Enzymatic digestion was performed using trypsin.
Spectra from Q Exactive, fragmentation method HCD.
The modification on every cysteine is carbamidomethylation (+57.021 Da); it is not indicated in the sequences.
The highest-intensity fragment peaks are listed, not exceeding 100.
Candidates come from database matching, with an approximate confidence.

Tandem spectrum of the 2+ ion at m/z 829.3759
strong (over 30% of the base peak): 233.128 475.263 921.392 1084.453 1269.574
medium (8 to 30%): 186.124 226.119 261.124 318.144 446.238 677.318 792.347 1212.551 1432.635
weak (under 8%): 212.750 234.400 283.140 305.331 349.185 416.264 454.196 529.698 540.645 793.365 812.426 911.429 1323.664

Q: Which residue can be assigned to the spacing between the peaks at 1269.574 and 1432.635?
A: The separation is 163.061, consistent with tyrosine (Y) at residue mass 163.063.

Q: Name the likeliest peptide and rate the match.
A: GAPYGKYEDSDSAAAR (firm, 99%)

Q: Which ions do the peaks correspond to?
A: 186.124 int GK | 226.119 b3 | 233.128 int PY-CO | 261.124 int PY | 318.144 int PYG | 349.185 int YGK | 446.238 int PYGK | 475.263 y5 | 677.318 y7 | 792.347 y8 | 921.392 y9 | 1084.453 y10 | 1212.551 y11 | 1269.574 y12 | 1432.635 y13